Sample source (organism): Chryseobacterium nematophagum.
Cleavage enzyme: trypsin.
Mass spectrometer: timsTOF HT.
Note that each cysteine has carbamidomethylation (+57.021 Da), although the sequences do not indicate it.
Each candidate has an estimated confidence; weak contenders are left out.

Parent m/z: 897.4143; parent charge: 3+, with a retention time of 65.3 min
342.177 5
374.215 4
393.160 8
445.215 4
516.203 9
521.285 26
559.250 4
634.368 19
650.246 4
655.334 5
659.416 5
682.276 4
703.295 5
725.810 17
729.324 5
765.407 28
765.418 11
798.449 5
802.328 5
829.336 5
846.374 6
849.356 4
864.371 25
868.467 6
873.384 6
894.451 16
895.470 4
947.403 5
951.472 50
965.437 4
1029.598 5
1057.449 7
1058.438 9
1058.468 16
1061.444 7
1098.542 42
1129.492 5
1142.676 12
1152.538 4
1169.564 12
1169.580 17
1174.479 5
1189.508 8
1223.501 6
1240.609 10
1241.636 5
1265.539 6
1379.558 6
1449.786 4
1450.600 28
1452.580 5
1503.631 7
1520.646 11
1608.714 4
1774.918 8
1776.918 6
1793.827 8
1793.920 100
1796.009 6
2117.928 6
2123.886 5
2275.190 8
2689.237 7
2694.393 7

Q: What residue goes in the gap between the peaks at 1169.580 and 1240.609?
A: The two peaks differ by 71.029; this matches alanine (A), residue mass 71.037.

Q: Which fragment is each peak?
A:
- 374.22: y4
- 521.29: y5 +F
- 634.37: y6 +L
- 765.41: y7 +M
- 894.45: y8 +E
- 951.47: y9 +G
- 1098.54: y10 +F
- 1169.58: y11 +A
- 1240.61: y12 +A
- 393.16: b3 +FNM
- 650.25: b5 +PC
- 864.37: b7 +TI
- 965.44: b8 +T
- 1265.54: b11 +NDA
- 1379.56: b12 +N
- 1450.60: b13 +A
- 1152.54: y11-NH3
- 846.37: b7-H2O
- 947.40: b8-H2O
- 1061.44: b9-H2O
- 1503.63: b14-H2O

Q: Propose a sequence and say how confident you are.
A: FNMPCTITNDANAAAFGEMLFGAAR
How sure: 99%
Next best: -

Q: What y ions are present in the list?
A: y4, y5, y6, y7, y8, y9, y10, y11 and y12.

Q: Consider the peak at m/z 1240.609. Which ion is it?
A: For m/z 1240.609, the assignment is y12: the last 12 residues (AAFGEMLFGAAR), charge 1+.

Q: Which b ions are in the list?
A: b3, b5, b7, b8, b11, b12 and b13.

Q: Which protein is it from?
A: ROK family protein (D1632_01610, A0A3M7LF31), residues 109 to 133 (not unique: other genes encoding it, 1).